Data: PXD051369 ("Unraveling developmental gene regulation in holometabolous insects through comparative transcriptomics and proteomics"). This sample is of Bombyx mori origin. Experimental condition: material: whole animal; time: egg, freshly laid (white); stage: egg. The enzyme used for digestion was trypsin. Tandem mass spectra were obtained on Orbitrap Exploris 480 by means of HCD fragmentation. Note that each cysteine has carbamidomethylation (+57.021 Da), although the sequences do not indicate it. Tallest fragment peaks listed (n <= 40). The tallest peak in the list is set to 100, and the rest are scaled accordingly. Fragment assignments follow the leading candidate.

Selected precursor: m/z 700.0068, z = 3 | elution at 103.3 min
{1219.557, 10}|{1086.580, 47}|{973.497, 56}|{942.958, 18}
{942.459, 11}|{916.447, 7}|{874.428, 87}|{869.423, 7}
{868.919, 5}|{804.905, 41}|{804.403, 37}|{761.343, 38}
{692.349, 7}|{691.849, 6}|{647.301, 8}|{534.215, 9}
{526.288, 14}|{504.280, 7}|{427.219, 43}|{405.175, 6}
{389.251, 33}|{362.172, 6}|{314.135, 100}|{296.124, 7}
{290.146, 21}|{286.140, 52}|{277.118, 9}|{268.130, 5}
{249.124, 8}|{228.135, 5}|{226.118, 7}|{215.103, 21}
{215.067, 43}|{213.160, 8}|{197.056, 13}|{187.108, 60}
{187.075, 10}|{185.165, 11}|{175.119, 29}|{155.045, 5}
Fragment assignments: 175.119 (y1), 187.108 (a2), 215.103 (b2), 362.172 (b3), 389.251 (y3), 504.280 (y4), 691.849 (y10²⁺), 692.349 (internal PQFYR), 804.403 (y12²⁺), 804.905 (y12²⁺ M+1), 868.919 (y13²⁺), 869.423 (y13²⁺ M+1), 916.447 (y7), 942.459 (y14²⁺), 942.958 (y14²⁺ M+1)
Match: DVFEPQFYRPWEN[+0.9840]TLR
Estimated confidence: 99%
Lower-ranked matches: none
Chemical formula: C98H136N24O28 | Theoretical neutral mass: 2096.9956 Da | Error: +1.4 ppm | Cleavages seen: 8 of 15 | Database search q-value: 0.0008 | Species: Bombyx mori